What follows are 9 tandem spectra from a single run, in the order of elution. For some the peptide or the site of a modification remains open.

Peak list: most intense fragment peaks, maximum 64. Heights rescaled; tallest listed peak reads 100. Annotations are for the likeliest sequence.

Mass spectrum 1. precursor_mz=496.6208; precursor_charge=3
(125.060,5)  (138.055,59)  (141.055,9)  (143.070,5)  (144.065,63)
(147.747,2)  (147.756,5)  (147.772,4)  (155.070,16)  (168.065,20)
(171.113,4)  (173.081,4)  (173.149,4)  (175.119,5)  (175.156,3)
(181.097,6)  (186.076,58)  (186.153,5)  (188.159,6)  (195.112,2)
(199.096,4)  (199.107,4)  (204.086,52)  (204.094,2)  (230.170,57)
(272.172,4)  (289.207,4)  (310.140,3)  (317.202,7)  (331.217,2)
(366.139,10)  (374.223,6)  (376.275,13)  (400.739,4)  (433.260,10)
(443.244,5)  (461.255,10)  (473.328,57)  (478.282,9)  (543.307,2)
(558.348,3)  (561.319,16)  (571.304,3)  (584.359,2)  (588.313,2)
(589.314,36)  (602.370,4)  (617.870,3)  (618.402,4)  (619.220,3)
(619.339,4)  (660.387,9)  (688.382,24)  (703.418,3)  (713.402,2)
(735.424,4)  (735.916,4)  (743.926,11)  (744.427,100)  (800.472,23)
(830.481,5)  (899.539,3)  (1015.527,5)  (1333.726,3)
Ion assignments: 230.170 is whole tag, 289.207 is a1, 317.202 is b1, 374.223 is b2, 376.275 is y1, 400.739 is y5++, 433.260 is a3, 443.244 is b3-H2O, 461.255 is b3, 473.328 is y2, 561.319 is a4, 571.304 is b4-H2O, 584.359 is y3-H2O, 589.314 is b4, 602.370 is y3, 660.387 is a5, 688.382 is b5, 703.418 is y4, 744.427 is precursor++, 800.472 is y5, 899.539 is y6, 1015.527 is b8
Match: (+229.16)-SGSQVPTEPK(+229.16)
Reliability: 0.99
Protein: Syndecan-4 (SDC4, P31431)

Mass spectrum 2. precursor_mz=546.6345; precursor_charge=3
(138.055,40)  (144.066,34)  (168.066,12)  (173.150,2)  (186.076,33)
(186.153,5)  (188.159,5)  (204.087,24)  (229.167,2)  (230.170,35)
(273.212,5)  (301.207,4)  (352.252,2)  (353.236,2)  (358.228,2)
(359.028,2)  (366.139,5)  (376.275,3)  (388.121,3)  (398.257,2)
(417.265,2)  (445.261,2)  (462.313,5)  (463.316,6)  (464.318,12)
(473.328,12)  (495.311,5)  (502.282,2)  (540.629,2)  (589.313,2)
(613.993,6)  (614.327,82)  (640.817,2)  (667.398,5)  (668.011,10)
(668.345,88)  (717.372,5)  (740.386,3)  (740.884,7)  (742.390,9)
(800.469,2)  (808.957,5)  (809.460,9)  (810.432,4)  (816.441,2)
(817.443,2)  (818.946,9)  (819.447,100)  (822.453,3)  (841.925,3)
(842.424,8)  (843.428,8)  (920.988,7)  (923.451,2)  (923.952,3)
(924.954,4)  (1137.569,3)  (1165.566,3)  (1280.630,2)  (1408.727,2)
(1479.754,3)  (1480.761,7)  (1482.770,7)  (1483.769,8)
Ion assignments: 230.170 is whole tag, 273.212 is a1, 301.207 is b1, 358.228 is b2, 376.275 is y1, 417.265 is a3, 445.261 is b3, 473.328 is y2, 502.282 is b4, 540.629 is precursor-H2O+++, 589.313 is b5, 717.372 is b6, 816.441 is b7, 819.447 is precursor++, 822.453 is y5, 1137.569 is a10, 1165.566 is b10
Match: (+229.16)-AGSGSQVPTEPK(+229.16) with a sodium ion in place of a proton (+21.982 Da); the site is not settled
Reliability: 0.40
Lower-ranked matches: anything else (prob. 0.60)

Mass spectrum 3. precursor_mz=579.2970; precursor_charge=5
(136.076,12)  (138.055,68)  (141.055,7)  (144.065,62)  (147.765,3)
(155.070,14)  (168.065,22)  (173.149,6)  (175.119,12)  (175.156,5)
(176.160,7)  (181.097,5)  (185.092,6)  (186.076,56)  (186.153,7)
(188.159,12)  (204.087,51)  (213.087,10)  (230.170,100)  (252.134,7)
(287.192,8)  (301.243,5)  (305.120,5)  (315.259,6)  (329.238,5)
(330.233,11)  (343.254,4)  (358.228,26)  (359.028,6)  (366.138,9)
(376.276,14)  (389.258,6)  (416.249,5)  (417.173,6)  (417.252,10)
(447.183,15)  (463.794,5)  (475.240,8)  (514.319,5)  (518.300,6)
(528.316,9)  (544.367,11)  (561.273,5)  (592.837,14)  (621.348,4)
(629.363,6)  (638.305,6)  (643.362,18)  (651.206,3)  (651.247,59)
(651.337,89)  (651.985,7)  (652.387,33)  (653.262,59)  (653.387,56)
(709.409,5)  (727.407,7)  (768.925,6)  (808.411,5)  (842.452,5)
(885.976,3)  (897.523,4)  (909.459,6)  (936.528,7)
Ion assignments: 136.076 is immonium Y, 175.119 is y1, 230.170 is whole tag, 287.192 is b1, 330.233 is a2, 358.228 is b2, 463.794 is b5++, 475.240 is y3, 528.316 is b6++, 561.273 is y9++, 592.837 is b7++, 638.305 is y4, 643.362 is b8++, 727.407 is b10++, 768.925 is b11-H2O++, 808.411 is y6, 842.452 is b12++, 885.976 is b13++, 909.459 is y7
Match: (+229.16)-GAPNK(+229.16)EETPATESPDTGLYYHR as its M+1 isotope
Reliability: 0.99
Protein: Nucleobindin-1 (NUCB1, Q02818)

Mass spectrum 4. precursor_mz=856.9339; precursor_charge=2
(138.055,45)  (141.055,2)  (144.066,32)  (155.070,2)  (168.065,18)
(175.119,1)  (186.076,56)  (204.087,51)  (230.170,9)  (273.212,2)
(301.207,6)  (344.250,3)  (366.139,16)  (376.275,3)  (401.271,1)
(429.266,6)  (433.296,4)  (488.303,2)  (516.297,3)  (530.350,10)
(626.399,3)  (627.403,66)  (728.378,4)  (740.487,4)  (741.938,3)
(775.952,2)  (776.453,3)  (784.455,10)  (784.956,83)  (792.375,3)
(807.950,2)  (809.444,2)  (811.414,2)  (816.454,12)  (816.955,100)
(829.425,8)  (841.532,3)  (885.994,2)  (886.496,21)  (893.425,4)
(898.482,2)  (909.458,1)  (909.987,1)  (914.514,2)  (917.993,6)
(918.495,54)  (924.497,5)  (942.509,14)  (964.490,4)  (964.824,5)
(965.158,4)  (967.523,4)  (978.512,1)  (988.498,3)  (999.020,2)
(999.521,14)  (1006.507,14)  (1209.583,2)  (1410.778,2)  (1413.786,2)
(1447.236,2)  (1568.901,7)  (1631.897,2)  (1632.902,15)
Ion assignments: 230.170 is whole tag, 273.212 is a1, 301.207 is b1, 376.275 is y1, 401.271 is a2, 429.266 is b2, 433.296 is y2, 488.303 is a3, 516.297 is b3, 530.350 is y3, 627.403 is y4, 728.378 is b5-CH4SO, 740.487 is y5, 792.375 is b5, 807.950 is precursor-H3PO4++, 988.498 is b7-H3PO4
Match: (+229.16)-AQSM(+15.99)ET(+79.97)LPPGK(+229.16)
Reliability: 0.75
Lower-ranked matches: anything else (prob. 0.25)

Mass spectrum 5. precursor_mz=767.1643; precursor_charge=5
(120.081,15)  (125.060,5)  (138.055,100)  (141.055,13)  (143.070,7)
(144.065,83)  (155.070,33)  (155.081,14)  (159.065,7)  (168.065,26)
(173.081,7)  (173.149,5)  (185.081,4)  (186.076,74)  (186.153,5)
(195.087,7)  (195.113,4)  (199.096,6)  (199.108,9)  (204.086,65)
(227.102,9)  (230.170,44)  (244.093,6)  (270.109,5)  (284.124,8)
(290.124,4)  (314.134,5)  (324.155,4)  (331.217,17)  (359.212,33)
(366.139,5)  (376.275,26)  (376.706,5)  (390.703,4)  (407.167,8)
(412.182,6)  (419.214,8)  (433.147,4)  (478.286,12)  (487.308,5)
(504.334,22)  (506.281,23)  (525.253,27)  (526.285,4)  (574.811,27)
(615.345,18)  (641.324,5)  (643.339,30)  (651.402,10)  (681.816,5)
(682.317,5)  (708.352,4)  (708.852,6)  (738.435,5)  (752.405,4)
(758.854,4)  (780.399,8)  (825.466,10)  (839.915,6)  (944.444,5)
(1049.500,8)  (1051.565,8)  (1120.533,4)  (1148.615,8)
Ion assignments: 120.081 is immonium F, 230.170 is whole tag, 270.109 is GPD internal, 284.124 is PGE internal, 314.134 is DPT internal, 324.155 is PPE internal, 331.217 is a1, 359.212 is b1, 376.275 is y1, 390.703 is b4++, 407.167 is HGPD internal, 412.182 is PGEQ internal, 419.214 is b5++, 478.286 is a2, 487.308 is y2-NH3, 504.334 is y2, 506.281 is b2, 525.253 is b7++, 526.285 is y7++, 574.811 is y8++, 615.345 is a3, 643.339 is b3, 651.402 is y3, 681.816 is b10++, 682.317 is b10++ 13C, 738.435 is y4, 752.405 is a4, 758.854 is b12-H3PO4++, 780.399 is b4, 825.466 is y5, 1049.500 is b7, 1051.565 is y7, 1148.615 is y8
Match: (+229.16)-EFHHGPDPTDT(+79.97)APGEQAQDVASSPPESSFQK(+229.16)
Reliability: 0.60
Lower-ranked matches: (+229.16)-EFHHGPDPTDTAPGEQAQDVASS(+79.97)PPESSFQK(+229.16) (prob. 0.15); (+229.16)-EFHHGPDPT(+79.97)DTAPGEQAQDVASSPPESSFQK(+229.16) (prob. 0.10); anything else (prob. 0.15)
Protein: Endoplasmic reticulum resident protein 44 (ERP44, Q9BS26)

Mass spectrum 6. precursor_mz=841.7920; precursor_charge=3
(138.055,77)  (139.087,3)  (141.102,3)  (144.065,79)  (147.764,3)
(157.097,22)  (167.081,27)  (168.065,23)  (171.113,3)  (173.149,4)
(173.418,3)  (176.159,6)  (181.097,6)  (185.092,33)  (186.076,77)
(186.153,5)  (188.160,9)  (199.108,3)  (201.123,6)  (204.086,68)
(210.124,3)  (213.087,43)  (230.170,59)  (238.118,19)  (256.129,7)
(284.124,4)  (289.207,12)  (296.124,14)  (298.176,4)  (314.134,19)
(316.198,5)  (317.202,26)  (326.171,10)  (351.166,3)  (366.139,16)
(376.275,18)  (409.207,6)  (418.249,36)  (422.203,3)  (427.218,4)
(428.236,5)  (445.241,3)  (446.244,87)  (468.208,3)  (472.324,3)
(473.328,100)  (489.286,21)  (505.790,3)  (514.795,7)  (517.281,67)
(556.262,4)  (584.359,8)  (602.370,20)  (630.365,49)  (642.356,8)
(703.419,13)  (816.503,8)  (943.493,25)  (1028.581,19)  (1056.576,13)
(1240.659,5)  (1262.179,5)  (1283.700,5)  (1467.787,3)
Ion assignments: 157.097 is P(+15.99)A-CO internal, 171.113 is PT-CO internal, 181.097 is PT-H2O internal, 185.092 is P(+15.99)A internal, 199.108 is PT internal, 213.087 is PD internal, 230.170 is whole tag, 238.118 is APS-H2O internal, 256.129 is APS internal, 284.124 is APD internal, 289.207 is a1, 296.124 is PTD-H2O internal, 298.176 is LP(+15.99)A internal, 314.134 is PTD internal, 317.202 is b1, 326.171 is PDL internal, 376.275 is y1, 418.249 is a2, 427.218 is LPTD internal, 428.236 is b2-H2O, 446.244 is b2, 468.208 is PSAPD internal, 473.328 is y2, 489.286 is a3, 505.790 is y7-H2O++, 514.795 is y7++, 517.281 is b3, 556.262 is PDLTE internal, 584.359 is y3-H2O, 602.370 is y3, 630.365 is b4, 642.356 is y10++, 703.419 is y4, 816.503 is y5, 943.493 is b7, 1028.581 is y7, 1056.576 is b8, 1240.659 is b10, 1262.179 is precursor++, 1283.700 is y10, 1467.787 is y12
Match: (+229.16)-SEALPTDLP(+15.99)APSAPDLTEPK(+229.16)
Reliability: 0.75
Lower-ranked matches: anything else (prob. 0.25)

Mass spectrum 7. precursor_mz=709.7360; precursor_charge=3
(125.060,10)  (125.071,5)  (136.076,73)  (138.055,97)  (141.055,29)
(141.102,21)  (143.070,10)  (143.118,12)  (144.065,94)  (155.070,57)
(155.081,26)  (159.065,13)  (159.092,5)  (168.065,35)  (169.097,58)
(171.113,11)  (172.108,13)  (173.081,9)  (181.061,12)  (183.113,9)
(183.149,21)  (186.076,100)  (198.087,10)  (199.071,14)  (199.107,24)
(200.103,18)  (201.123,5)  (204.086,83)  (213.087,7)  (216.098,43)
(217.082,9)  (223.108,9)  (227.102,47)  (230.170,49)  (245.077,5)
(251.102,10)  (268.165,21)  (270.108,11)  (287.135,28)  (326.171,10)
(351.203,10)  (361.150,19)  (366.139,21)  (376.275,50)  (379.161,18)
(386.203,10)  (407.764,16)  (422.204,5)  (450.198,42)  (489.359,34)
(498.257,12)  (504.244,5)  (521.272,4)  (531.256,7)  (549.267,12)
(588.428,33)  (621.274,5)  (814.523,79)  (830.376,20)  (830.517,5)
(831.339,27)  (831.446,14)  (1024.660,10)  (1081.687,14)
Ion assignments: 136.076 is immonium Y, 223.108 is a2, 230.170 is whole tag, 251.102 is b2, 268.165 is AVP internal, 287.135 is SQA internal, 326.171 is PEV internal, 361.150 is b3-H2O, 376.275 is y1, 379.161 is b3, 386.203 is SQAV internal, 407.764 is y5++, 422.204 is a4, 450.198 is b4, 489.359 is y2, 498.257 is PAVTE internal, 521.272 is a5, 531.256 is b5-H2O, 549.267 is b5, 588.428 is y3, 814.523 is y5, 1024.660 is y7, 1081.687 is y8
Match: YSQAVPAVTEGPIPEVLK(+229.16)
Reliability: 0.99
Protein: Cathepsin D (CTSD, P07339)

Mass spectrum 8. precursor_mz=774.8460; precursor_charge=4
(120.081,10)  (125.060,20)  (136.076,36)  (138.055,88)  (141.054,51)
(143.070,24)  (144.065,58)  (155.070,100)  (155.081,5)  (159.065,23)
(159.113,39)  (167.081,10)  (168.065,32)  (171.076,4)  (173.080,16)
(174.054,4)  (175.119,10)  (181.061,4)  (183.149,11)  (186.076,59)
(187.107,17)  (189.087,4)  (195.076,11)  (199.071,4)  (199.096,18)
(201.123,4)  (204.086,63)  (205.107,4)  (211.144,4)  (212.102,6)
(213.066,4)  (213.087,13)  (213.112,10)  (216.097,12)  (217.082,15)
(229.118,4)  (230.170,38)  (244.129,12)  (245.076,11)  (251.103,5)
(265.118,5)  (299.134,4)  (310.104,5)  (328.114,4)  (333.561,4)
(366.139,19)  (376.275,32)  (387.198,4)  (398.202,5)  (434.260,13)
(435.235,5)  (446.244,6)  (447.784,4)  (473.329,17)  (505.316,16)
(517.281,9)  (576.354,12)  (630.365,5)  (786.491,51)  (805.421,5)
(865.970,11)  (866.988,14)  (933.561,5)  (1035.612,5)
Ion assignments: none made
Match: no peptide assigned

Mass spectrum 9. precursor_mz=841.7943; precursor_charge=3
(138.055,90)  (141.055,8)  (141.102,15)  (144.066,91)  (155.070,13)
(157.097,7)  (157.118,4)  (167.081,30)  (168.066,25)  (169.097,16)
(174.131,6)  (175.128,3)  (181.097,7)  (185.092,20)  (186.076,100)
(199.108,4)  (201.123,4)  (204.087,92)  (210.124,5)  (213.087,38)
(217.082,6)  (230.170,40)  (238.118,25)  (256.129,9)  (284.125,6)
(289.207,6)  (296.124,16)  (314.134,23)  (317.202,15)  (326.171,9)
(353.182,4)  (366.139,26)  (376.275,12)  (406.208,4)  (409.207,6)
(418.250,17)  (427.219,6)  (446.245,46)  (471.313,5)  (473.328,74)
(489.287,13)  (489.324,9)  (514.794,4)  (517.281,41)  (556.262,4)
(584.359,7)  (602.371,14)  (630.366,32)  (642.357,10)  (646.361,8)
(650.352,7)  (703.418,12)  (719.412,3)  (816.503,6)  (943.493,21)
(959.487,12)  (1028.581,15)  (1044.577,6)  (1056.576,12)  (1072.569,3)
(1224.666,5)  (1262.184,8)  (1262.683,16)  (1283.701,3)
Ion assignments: 230.170 is whole tag, 238.118 is SAP-H2O internal, 256.129 is SAP internal, 284.125 is APD internal, 289.207 is a1, 296.124 is PTD-H2O internal, 314.134 is PTD internal, 317.202 is b1, 326.171 is DLP internal, 376.275 is y1, 418.250 is a2, 427.219 is LPTD internal, 446.245 is b2, 473.328 is y2, 489.287 is a3, 514.794 is y7++, 517.281 is b3, 556.262 is PDLTE internal, 584.359 is y3-H2O, 602.371 is y3, 630.366 is b4, 650.352 is y10++, 703.418 is y4, 816.503 is y5, 943.493 is b7, 1028.581 is y7, 1056.576 is b8, 1224.666 is b10, 1262.184 is precursor++, 1262.683 is precursor++ 13C
Match: (+229.16)-SEALPTDLPAP(+15.99)SAPDLTEPK(+229.16)
Reliability: 0.45
Lower-ranked matches: (+229.16)-SEALPTDLP(+15.99)APSAPDLTEPK(+229.16) (prob. 0.20); anything else (prob. 0.35)

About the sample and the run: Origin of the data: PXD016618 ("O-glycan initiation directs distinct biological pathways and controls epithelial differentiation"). The sample under study is from Homo sapiens. The study asks which biological pathways depend on each of the three main O-glycan initiating enzymes (GalNAc-T1, T2, T3) in keratinocytes. Isogenic HaCaT knockout lines were compared with wild type using transcriptomics, phosphoproteomics and differential O-glycoproteomics. These runs are high pH fractions of one TMT10plex-labelled mix of wild type and knockout clones, enriched for O-glycopeptides by Jacalin lectin. Reduction, alkylation, tryptic digestion, neuraminidase desialylation, TMT10plex labelling of wild type and GALNT1/2/3 knockout clones, Jacalin lectin weak affinity enrichment, high pH fractionation; nanoLC on Orbitrap Fusion with HCD/ETD fragmentation. Conditions of this sample: run type: fraction series; strain: HaCaT; material: keratinocyte cell line; extract: Jacalin lectin enriched desialylated O-glycopeptides; method: TMT10plex, Orbitrap Fusion, HCD/ETD; mixed conditions: wild type, GALNT1 knockout, GALNT2 knockout, GALNT3 knockout (three clones each); fraction: high pH fraction 3. The sample was digested using trypsin.